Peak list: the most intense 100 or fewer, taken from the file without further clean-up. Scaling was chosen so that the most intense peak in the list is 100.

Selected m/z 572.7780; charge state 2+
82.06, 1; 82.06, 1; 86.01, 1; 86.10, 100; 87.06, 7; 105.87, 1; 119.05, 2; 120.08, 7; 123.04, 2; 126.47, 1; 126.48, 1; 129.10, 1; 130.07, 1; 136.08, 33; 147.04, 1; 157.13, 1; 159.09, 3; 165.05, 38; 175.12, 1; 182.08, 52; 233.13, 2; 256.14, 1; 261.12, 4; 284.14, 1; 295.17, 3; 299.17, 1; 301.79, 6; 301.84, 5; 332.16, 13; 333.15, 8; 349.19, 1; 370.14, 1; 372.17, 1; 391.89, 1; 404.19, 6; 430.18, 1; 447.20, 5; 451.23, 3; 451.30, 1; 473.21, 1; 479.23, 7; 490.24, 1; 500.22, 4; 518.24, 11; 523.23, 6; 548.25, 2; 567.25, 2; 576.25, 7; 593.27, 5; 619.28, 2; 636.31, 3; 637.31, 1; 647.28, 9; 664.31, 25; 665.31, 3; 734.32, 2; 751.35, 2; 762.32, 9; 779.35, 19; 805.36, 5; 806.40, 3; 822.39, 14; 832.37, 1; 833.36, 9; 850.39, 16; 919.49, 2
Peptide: WPYAFNAIY
Confidence in the match: very high
Formula: C59H73N11O13
Theoretical neutral mass: 1143.5389 Da
Mass error: +2.2 ppm
Source protein: Glucose-6-phosphate 1-epimerase (SMACR_04833, A0A8S8ZRA4)
Species: Sordaria macrospora
Measured neutral mass: 1143.541 Da
Cleavage: one end was not made by the enzyme
Ion assignments: 182.08 (y1), 295.17 (y2), 284.14 (b2), 447.20 (b3), 518.24 (b4), 779.35 (b6), 850.39 (b7), 762.32 (b6-NH3), 832.37 (b7-H2O), 833.36 (b7-NH3), 256.14 (a2), 751.35 (a6), 822.39 (a7), 233.13 (internal PY-CO), 261.12 (internal PY), 299.17 (internal NAI), 332.16 (internal PYA), 333.15 (internal AFN), 404.19 (internal AFNA), 479.23 (internal PYAF), 593.27 (internal PYAFN), 664.31 (internal PYAFNA), 86.10 (Imm-L/I), 87.06 (Imm-N), 120.08 (Imm-F), 136.08 (Imm-Y), 159.09 (Imm-W), 665.31 (internal PYAFNA 13C)

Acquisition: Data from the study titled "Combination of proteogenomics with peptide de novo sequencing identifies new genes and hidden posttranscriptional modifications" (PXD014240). The sample comes from Sordaria macrospora. Recorded for this sample: strain: R19027 (wild type); genotype: wild type; genome: PRJNA391581; material: mycelium; time: 7 days; medium: BMM liquid medium; method: trypsin digestion, pH 8. Proteolysis: trypsin.